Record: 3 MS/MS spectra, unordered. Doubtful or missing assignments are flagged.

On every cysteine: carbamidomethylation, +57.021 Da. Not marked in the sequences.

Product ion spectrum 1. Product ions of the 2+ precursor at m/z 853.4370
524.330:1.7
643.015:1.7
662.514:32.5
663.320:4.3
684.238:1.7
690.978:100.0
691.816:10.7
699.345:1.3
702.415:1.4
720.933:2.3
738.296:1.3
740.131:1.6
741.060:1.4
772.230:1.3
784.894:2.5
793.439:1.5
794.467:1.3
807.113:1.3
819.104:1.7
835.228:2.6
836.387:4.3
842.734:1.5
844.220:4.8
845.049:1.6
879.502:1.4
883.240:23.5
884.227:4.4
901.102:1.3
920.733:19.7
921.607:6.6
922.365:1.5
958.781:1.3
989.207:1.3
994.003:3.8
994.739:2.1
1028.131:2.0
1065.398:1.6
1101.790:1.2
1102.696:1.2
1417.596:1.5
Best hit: none found
Measured neutral mass: 1704.859 Da

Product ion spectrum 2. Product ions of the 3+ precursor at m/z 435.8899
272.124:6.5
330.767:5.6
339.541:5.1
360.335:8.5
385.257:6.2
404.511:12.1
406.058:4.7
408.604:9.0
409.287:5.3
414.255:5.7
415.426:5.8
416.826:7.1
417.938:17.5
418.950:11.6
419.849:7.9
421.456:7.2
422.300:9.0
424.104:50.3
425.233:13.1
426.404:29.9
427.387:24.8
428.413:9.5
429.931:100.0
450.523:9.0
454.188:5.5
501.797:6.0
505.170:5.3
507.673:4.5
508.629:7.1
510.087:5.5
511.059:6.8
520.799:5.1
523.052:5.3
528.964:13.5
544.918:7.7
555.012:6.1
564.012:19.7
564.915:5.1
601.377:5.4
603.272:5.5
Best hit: no reliable match
Measured neutral mass: 1304.648 Da

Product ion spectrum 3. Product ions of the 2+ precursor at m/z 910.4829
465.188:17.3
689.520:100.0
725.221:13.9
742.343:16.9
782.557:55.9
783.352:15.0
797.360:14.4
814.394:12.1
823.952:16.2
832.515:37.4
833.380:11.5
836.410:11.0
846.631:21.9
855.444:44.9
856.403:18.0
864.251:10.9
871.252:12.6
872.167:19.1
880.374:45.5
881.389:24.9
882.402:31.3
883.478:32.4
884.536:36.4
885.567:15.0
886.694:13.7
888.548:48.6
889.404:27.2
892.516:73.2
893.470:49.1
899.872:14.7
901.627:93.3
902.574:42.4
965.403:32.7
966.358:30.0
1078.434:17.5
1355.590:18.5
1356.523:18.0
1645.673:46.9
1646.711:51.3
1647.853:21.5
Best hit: not identified
Measured neutral mass: 1818.951 Da

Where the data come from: The sample was prepared from Homo sapiens. Recombinant proteins cross-linked with DSBU (50-fold excess, 4 °C, 60 min) or incubated with NAD+; digested with trypsin/AspN or ArgC; nano-LC C18 120 min gradient; timsTOF Pro DDA-PASEF. Sample details: material: recombinant acetylated p53 with Sirt1; genotype: p53 wild type (tetrameric), acetylated by p300; treatment: Sirt1 deacetylation with NAD+; time: 0 min after Sirt1 addition; extract: ArgC digest. Digestion protease: trypsin. Note that fragmentation was by CID.